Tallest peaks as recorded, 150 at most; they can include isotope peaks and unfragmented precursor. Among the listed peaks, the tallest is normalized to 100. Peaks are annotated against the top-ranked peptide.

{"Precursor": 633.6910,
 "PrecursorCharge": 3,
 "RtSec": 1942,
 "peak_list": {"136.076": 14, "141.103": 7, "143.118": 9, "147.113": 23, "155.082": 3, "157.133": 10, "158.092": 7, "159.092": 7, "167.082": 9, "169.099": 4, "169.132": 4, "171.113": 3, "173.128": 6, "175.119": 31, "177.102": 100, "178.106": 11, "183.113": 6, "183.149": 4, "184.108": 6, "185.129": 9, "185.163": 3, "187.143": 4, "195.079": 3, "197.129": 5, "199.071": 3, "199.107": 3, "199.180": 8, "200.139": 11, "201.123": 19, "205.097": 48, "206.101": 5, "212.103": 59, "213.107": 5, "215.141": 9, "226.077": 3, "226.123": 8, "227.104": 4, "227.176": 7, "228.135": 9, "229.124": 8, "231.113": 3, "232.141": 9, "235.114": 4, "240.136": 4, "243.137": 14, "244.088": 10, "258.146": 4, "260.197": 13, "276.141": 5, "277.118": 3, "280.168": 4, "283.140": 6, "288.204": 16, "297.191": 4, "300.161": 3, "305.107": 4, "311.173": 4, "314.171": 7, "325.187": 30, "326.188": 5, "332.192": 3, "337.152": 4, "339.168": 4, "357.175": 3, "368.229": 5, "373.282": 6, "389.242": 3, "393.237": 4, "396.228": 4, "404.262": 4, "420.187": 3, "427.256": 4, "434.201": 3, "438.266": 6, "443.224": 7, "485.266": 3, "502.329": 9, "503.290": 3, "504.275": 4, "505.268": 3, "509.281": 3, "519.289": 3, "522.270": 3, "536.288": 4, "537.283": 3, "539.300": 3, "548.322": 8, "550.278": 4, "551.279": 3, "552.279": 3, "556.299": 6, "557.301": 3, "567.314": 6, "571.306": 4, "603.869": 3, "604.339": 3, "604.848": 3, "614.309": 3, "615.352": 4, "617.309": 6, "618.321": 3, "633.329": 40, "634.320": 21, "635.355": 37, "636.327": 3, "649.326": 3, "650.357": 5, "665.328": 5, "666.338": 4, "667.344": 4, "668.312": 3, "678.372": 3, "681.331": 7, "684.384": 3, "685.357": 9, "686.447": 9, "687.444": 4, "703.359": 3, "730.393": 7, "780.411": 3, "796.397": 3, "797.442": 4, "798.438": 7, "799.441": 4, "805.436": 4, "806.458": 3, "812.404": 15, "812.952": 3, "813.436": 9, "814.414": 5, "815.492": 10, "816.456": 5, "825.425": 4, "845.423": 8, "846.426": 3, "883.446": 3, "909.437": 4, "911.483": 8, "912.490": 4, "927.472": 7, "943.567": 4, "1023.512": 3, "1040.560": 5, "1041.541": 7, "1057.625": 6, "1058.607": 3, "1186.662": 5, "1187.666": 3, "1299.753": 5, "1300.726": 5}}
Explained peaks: y1 147.113, a2 177.102, a2 iso1 178.106, y3++ 187.143, b2 205.097, b2 iso1 206.101, y2 260.197, internal APN 283.140, internal EAL 314.171, internal PNI 325.187, internal PNI iso1 326.188, internal LEN-H2O 339.168, internal LEN 357.175, y3 373.282, internal ALEL 427.256, internal NKEA 443.224, y4 502.329, internal PNILE 567.314, y6 686.447, y7 815.492, b8-NH3 825.425, y9 1057.625, y10 1186.662, y10 iso1 1187.666, y11 1299.753
Possible sequences: {"GFAPNILENKEALELLK": "99%"}
Modifications: none
Explained intensity: 29%
Cleavages seen: 10 of 16
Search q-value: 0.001
Source protein: Alpha-enolase (Eno1, P17182)
Species: Mus musculus
Precursor neutral mass: 1898.051 Da

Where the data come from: The specimen is from Mus musculus. The study asks how diabetes changes the retinal proteome and O-glycoproteome in mice. Retinas from streptozotocin-induced diabetic and vehicle-treated control mice were taken 12 weeks after injection and analysed by global GeLC-MS/MS proteomics, with a separate O-glycan enriched workflow. Sample details: strain: C57BL/6J; material: retina; extract: global proteome (no glycan enrichment). Digestion was done with trypsin. Spectra were acquired by HCD fragmentation; the instrument was LTQ Orbitrap Velos.